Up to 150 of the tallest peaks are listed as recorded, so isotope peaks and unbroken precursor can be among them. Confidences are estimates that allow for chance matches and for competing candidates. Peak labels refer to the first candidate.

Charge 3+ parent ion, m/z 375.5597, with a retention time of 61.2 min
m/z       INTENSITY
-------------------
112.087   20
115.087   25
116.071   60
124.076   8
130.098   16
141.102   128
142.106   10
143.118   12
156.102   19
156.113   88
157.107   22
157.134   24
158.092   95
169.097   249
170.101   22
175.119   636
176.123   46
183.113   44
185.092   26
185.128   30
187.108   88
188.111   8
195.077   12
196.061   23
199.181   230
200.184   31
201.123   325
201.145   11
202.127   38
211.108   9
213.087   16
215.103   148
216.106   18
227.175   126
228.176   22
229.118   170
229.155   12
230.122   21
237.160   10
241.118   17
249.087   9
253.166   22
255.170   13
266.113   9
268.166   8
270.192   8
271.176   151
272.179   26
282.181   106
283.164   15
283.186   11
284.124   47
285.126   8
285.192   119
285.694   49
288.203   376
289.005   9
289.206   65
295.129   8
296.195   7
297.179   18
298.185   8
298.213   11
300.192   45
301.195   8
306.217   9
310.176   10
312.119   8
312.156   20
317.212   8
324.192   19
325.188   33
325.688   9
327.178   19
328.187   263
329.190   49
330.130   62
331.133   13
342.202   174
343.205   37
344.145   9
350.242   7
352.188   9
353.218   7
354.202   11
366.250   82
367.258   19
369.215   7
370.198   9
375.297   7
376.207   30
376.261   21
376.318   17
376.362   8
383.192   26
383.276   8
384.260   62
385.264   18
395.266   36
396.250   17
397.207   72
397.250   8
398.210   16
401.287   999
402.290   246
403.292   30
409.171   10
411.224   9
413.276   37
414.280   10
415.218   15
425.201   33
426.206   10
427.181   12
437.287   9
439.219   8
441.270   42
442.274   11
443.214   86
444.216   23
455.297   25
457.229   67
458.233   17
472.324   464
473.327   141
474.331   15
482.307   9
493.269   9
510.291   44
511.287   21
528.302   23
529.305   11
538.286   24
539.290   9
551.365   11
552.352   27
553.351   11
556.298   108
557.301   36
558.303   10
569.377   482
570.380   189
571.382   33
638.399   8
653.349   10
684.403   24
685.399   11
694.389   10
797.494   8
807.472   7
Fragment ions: imm. R-NH3 112.087; int. PA-CO 141.102; int. PA-CO iso1 142.106; y1-H2O 157.107; int. AL-CO 157.134; y1-NH3 158.092; int. PA 169.097; int. PA iso1 170.101; y1 175.119; y1 iso1 176.123; int. DP-CO 185.092; int. AL 185.128; a2 187.108; a2 iso1 188.111; int. IL-CO 199.181; int. IL-CO iso1 200.184; int. DI-CO 201.123; y3^2+ 201.145; int. DI-CO iso1 202.127; int. DP 213.087; b2 215.103; b2 iso1 216.106; int. IL 227.175; int. DI 229.118; int. DI iso1 230.122; y2-H2O 270.192; y2-NH3 271.176; y2-NH3 iso1 272.179; int. PAL 282.181; int. PAL iso1 283.186; int. DPA 284.124; int. DPA iso1 285.126; y5^2+ 285.192; y5^2+ iso1 285.694; y2 288.203; y2 iso1 289.206; int. ALL 298.213; a3 300.192; a3 iso1 301.195; b3-H2O 310.176; b3 328.187; b3 iso1 329.190; int. DIL 342.202; int. DIL iso1 343.205; y3-H2O 383.276; y3-NH3 384.260; y3-NH3 iso1 385.264; int. PALL 395.266; int. LDPA 397.207; int. LDPA iso1 398.210; y3 401.287; y3 iso1 402.290; y3 iso2 403.292; a4 413.276; a4 iso1 414.280; b4 441.270; b4 iso1 442.274; y4-NH3 455.297; int. DILD 457.229; int. DILD iso1 458.233; y4 472.324; y4 iso1 473.327; y4 iso2 474.331; a5 528.302; a5 iso1 529.305; b5-H2O 538.286; b5-H2O iso1 539.290; y5-NH3 552.352; y5-NH3 iso1 553.351; b5 556.298; b5 iso1 557.301; b5 iso2 558.303; y5 569.377; y5 iso1 570.380; y5 iso2 571.382; b6 653.349; y6 684.403; y7 797.494
Best match: VDILDPALLR
Posterior probability: 99%
PTMs: none
Explained intensity: 85%
Bonds covered: 8 of 9
Protein: 26S proteasome regulatory subunit 6A (PSMC3, P17980)
Organism: Homo sapiens
Measured neutral mass: 1123.657 Da
Stretches of unproven order: V1-D2

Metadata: The sample under study is from Homo sapiens. Enzyme used for proteolysis: trypsin. Ion dissociation was performed by HCD.